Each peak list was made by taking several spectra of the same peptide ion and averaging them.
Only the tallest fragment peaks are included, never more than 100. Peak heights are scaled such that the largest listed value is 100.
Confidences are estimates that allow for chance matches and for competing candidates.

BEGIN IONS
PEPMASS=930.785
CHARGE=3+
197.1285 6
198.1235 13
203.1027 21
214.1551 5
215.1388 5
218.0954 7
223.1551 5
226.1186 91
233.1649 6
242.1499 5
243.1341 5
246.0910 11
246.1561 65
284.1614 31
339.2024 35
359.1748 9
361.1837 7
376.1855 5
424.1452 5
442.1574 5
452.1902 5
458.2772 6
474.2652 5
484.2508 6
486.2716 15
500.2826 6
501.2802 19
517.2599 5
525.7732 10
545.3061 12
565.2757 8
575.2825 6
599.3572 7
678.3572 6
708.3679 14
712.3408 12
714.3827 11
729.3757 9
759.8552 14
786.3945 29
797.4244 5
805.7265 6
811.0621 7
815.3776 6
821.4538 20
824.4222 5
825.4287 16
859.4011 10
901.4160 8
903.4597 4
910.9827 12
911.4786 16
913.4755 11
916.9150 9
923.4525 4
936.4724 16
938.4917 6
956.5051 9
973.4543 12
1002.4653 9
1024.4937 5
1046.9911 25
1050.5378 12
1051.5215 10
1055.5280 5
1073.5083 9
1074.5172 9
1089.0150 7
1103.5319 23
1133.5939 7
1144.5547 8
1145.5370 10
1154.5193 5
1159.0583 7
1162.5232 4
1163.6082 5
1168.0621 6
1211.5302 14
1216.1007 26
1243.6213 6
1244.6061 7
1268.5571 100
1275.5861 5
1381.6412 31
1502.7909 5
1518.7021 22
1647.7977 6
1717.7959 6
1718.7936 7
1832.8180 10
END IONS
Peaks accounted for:
ion	m/z
y(2) +AR	246.16
y(3) +D	361.18
y(4) +L	474.27
y(5) +A	545.31
y(6) +Y	708.37
y(7) +L	821.45
y(8) +D	936.47
y(9) +D	1051.52
y(10) +C(+57.02)	1211.53
y(11) +G	1268.56
y(18)++	1002.47
b(2) +TT	203.10
b(21)++	1159.06
y(9)-H2O++	517.26
b(3)-H2O	284.16
int. PQI	339.20
int. FID	376.19
int. PQIF	486.27
int. PQIFI	599.36
int. PQIFID	714.38
Rank 1: TTVPQIFIDAQ(+0.98)HIGGC(+57.02)DDLYALDAR, probability 0.85; alternatively TTVPQ(+0.98)IFIDAQHIGGC(+57.02)DDLYALDAR, probability 0.10
Localization is not certain.
Modified residues: deamidation on Q11 and carbamidomethylation on C16; Elemental formula: C122H188N32O41S; Theoretical neutral mass: 2789.3330 Da; Intensity explained: 36%; Bond coverage: 12 of 24; Taxon: Escherichia coli

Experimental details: The sample under study is from Escherichia coli. Fragment ions were generated by HCD.